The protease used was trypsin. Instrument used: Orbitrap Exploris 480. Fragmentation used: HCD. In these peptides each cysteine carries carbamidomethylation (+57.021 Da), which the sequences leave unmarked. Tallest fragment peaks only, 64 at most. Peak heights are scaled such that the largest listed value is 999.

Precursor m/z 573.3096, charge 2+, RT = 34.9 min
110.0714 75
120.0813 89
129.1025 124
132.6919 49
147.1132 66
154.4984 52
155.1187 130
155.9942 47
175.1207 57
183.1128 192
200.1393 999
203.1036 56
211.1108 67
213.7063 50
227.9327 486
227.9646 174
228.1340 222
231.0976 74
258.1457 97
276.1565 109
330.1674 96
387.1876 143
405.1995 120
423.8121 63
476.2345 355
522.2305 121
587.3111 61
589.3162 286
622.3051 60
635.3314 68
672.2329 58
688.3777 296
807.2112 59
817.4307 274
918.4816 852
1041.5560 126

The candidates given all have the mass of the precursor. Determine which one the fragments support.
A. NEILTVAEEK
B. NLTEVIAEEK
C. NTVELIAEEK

Candidate B: NLTEVIAEEK. Ion matches (b and y): 4 for A, 9 for B and 5 for C.

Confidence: 99%
Peak identities:
- 147.1132: y1
- 276.1565: y2
- 405.1995: y3
- 476.2345: y4
- 589.3162: y5
- 688.3777: y6
- 817.4307: y7
- 918.4816: y8
- 228.1340: b2
- 129.1025: y1-18
- 258.1457: y2-18
- 387.1876: y3-18
- 211.1108: b2-17
- 200.1393: a2
- 203.1036: TE-28 internal
- 231.0976: TE internal
- 330.1674: TEV internal